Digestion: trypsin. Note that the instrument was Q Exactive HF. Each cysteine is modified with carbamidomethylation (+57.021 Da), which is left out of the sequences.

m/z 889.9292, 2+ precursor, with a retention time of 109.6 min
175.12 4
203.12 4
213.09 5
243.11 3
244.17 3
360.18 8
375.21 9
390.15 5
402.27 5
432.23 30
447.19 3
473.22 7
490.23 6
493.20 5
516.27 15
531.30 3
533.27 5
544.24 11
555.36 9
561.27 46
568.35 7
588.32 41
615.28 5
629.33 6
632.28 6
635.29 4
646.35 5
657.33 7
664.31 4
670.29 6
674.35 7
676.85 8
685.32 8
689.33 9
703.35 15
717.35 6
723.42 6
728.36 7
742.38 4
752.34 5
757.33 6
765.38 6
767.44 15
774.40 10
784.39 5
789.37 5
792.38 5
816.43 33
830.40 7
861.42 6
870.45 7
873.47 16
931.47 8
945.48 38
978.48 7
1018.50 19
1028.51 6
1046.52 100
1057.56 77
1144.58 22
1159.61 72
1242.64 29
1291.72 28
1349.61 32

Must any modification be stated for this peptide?
Yes, report oxidation on M5.

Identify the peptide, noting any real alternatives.
VMNQM[+15.9949]LTEIDGVGPMK
Match confidence: 98%

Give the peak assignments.
203.12 [a2], 243.11 [internal-NQ], 375.21 [y3], 390.15 [internal-NQM[+15.9949]], 432.23 [y4], 473.22 [b4], 490.23 [internal-QM[+15.9949]LT], 531.30 [y5], 588.32 [y6], 703.35 [y7], 816.43 [y8], 945.48 [y9], 1028.51 [y10-H2O], 1046.52 [y10], 1159.61 [y11], 1242.64 [y12-CH4SO]